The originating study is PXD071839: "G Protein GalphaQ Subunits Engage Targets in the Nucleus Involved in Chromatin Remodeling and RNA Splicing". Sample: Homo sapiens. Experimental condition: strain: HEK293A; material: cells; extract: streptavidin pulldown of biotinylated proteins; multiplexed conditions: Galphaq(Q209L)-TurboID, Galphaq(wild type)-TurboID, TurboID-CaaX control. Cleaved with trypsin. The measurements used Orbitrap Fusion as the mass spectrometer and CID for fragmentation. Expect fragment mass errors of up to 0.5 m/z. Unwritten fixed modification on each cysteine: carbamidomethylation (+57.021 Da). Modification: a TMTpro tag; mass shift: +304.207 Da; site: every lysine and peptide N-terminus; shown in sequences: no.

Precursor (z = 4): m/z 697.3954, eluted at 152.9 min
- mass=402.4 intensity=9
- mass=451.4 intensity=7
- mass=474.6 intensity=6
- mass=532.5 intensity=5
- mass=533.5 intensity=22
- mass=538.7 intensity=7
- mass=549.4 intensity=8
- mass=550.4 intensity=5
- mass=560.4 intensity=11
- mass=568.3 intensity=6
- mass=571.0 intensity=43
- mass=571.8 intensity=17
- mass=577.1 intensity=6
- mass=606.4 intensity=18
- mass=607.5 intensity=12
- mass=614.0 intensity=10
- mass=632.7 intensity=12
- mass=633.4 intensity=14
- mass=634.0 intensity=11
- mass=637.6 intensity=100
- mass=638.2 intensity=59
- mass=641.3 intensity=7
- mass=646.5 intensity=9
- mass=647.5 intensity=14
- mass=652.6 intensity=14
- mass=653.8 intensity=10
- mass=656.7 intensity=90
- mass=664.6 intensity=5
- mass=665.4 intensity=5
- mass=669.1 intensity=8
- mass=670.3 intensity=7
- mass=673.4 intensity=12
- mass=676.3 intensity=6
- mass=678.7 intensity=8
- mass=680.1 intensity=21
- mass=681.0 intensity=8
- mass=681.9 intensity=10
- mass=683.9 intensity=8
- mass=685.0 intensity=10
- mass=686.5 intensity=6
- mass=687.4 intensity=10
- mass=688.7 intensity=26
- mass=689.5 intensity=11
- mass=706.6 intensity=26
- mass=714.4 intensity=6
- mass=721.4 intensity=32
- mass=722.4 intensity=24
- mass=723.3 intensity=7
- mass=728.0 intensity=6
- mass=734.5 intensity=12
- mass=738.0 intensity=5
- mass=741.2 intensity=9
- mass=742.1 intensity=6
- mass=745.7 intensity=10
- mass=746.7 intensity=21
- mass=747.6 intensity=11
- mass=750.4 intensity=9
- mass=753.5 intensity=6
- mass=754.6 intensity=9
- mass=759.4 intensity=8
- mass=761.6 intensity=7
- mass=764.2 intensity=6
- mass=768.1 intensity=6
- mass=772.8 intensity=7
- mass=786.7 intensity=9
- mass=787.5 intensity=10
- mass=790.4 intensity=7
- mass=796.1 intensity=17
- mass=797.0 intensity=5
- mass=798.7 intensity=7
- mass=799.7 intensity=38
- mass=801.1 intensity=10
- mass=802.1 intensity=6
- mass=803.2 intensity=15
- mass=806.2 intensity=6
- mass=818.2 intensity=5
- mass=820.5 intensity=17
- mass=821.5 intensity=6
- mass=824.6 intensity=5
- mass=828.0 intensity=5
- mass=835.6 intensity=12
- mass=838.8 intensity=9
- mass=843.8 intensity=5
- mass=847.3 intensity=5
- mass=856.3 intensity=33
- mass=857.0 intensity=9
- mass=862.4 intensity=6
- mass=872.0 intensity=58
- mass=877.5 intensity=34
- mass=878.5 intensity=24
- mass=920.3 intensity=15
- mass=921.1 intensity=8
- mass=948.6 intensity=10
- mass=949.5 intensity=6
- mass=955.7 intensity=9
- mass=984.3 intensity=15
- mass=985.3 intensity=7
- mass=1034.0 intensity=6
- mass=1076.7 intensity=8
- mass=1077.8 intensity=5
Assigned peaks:
ion	m/z
y3	402.4
y4	549.4
y5	606.4
y12^2	688.7
b7^2	706.6
y6	721.4
b8^2	799.7
y7	820.5
y7 13C	821.5
b9^2	856.3
y8	877.5
y8 13C	878.5
b10^2	920.3
y9	948.6
y9 13C	949.5
b11^2	955.7
b12^2	984.3
y10	1076.7
y10 13C	1077.8
Putative peptide: VKDALEFWLQAGVDGFQVR (0.99)
Molecular formula: C117[13C]14H202N28[15N]4O34 | Monoisotopic mass: 2785.5412 Da | Mass error: +4.0 ppm | Share of listed intensity explained: 25% | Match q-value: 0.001 | Source protein: Amino acid transporter heavy chain SLC3A2 (SLC3A2, P08195) | Location: 330-348